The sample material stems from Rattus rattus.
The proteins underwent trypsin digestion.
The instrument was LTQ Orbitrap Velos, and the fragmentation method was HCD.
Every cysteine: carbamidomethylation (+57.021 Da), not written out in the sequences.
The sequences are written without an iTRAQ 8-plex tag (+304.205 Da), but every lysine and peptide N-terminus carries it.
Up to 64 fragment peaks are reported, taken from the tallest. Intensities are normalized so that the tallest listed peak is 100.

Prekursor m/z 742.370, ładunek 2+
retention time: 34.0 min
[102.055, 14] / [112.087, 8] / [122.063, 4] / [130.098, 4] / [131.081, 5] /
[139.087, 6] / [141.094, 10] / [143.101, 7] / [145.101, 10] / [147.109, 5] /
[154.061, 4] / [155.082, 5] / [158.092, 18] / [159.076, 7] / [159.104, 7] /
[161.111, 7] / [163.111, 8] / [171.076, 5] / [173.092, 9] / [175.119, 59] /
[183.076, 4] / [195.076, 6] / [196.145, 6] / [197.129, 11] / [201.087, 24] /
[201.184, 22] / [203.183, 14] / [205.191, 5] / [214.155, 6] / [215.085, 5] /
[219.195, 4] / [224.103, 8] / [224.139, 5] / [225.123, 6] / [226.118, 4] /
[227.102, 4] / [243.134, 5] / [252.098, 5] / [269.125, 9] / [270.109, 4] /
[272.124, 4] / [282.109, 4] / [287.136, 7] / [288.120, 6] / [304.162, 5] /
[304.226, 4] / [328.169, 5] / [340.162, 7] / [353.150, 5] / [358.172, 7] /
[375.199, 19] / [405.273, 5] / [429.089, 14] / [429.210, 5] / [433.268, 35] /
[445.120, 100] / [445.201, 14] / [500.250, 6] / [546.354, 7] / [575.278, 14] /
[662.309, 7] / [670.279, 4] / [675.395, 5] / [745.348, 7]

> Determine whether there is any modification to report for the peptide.
Yes. Mods: oxidation on M4.

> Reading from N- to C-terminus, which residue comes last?
The residue is arginine (R).

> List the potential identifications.
QLEM(+15.99)SAEAER
How sure: 99%

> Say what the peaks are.
immonium E (102.055), immonium R-NH3 (112.087), y1-NH3 (158.092), y1 (175.119), internal-SAE-H2O (270.109), internal-AEA (272.124), y2-NH3 (287.136), internal-SAE (288.120), y2 (304.162), y3-NH3 (358.172), y3 (375.199), a1 (405.273), b1 (433.268), b2 (546.354), y5 (575.278), y6 (662.309), b3 (675.395), y7-CH4SO (745.348)